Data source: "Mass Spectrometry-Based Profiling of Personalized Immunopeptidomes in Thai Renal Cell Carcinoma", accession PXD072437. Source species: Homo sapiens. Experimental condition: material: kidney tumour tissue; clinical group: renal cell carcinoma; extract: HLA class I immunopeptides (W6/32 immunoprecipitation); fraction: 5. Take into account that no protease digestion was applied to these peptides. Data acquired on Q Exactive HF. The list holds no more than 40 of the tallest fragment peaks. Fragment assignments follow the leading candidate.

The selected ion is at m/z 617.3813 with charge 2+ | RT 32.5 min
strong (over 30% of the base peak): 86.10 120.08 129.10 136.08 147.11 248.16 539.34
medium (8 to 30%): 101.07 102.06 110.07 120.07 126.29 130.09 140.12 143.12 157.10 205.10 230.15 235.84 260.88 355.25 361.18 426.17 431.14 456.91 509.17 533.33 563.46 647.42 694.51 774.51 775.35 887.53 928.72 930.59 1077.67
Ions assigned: y1 +K at 147.11, y2 +T at 248.16, y5 +SVV at 533.33, y7 +KI at 774.51, y9 +GV at 930.59, y10 +F at 1077.67, y10^2+ at 539.34, b2 +GV at 157.10, b4 +FG at 361.18, b9 at 887.53, y1-NH3 at 130.09, y2-H2O at 230.15, a2 at 129.10, internal FG at 205.10, imm. L/I at 86.10, imm. F at 120.08
Call: GVFGVKISVVTK (99%)
Modified residues: none | Formula: C58H100N14O15 | Calculated mass: 1232.7493 Da | Precursor mass error: -1.0 ppm | Share of listed intensity explained: 66% | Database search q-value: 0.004 | From protein: Active breakpoint cluster region-related protein (ABR, Q12979) | Order not shown by the fragments: G1-V2, K6-I7, S8-V9